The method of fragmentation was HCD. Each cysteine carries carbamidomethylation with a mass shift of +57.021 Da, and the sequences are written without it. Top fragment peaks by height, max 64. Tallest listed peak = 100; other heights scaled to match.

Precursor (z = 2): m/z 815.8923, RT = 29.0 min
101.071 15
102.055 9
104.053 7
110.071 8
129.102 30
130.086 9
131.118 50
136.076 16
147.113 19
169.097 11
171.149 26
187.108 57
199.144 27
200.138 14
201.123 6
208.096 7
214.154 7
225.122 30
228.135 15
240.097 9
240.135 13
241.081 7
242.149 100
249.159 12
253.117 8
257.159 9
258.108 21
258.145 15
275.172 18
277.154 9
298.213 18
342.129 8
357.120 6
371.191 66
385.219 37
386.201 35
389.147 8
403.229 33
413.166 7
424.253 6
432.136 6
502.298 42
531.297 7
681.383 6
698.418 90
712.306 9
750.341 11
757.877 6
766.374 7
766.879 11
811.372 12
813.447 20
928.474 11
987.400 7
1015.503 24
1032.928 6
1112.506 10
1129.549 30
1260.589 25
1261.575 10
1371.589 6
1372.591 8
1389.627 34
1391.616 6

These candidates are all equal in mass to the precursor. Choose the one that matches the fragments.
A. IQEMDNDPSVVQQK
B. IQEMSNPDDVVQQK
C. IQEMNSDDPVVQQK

Answer: C
b and y ions that find a matching peak: 9 for A, 10 for B and 13 for C.

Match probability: 99%
Peak identities: Imm-Q = 101.07 | Imm-E = 102.06 | Imm-M = 104.05 | y1-H2O+ = 129.10 | y1-NH3+ = 130.09 | y1+ = 147.11 | internal VV-CO = 171.15 | internal VV = 199.14 | internal VQ-CO = 200.14 | a2+ = 214.15 | b2-NH3+ = 225.12 | internal VQ = 228.14 | internal QE-H2O = 240.10 | b2+ = 242.15 | y2-H2O+ = 257.16 | internal QE = 258.11 | y2-NH3+ = 258.15 | y2+ = 275.17 | b3+ = 371.19 | y3-H2O+ = 385.22 | y3-NH3+ = 386.20 | internal QEM = 389.15 | y3+ = 403.23 | internal PVVQ = 424.25 | internal NSDD = 432.14 | y4+ = 502.30 | y6+ = 698.42 | y13-H2O++ = 750.34 | y7+ = 813.45 | y8+ = 928.47 | y9+ = 1015.50 | y10+ = 1129.55 | y11+ = 1260.59 | y12-NH3+ = 1372.59 | y12+ = 1389.63